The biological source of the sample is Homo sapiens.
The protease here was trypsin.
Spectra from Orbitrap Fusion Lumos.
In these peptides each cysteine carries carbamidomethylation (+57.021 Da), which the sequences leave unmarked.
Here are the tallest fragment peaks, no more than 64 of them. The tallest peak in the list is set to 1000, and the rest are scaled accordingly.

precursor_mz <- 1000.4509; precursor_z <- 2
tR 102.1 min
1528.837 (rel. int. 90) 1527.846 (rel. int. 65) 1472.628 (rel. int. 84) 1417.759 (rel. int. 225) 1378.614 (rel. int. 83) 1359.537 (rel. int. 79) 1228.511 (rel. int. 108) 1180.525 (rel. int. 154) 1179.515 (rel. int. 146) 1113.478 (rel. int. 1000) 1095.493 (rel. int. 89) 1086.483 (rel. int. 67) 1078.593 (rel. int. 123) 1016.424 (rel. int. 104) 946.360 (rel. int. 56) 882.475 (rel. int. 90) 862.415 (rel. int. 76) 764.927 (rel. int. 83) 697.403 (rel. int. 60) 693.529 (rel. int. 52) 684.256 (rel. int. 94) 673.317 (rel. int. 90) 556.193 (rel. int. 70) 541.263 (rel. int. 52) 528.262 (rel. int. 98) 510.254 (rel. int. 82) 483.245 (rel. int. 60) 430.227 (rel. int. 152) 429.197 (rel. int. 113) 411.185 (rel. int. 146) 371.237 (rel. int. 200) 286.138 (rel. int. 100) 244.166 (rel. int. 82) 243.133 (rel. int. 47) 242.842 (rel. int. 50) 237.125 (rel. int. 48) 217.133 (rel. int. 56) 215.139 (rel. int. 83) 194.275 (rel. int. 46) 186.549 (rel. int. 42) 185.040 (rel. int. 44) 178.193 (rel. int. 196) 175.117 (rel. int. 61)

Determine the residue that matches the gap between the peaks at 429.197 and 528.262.
A residue mass of 99.068, that of valine (V), matches the observed gap of 99.065.

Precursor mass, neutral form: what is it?
1998.887 Da [(m/z − 1.00728) × 2].

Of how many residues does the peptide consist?
The peptide has 18 residues.

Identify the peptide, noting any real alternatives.
1. ELADVLMDPPMDDQPGEK (prob. 99%)

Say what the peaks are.
215.139 -> a2 | 243.133 -> b2 | 286.138 -> int. ADV | 411.185 -> b4-H2O | 429.197 -> b4 | 430.227 -> y4 | 510.254 -> b5-H2O | 528.262 -> b5 | 541.263 -> y5-NH3 | 673.317 -> y6 | 684.256 -> int. PPMDDQ | 1016.424 -> y9 | 1095.493 -> y10-H2O | 1113.478 -> y10 | 1228.511 -> y11 | 1359.537 -> y12 | 1472.628 -> y13

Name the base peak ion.
At m/z 1113.478 the ion is y10, which denotes the last 10 residues (PPMDDQPGEK), charge 1+.

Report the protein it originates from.
Rab GTPase-activating protein 1 (RABGAP1, Q9Y3P9), residues 63 to 80.

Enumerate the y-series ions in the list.
y4, y6, y9, y10, y11, y12 and y13.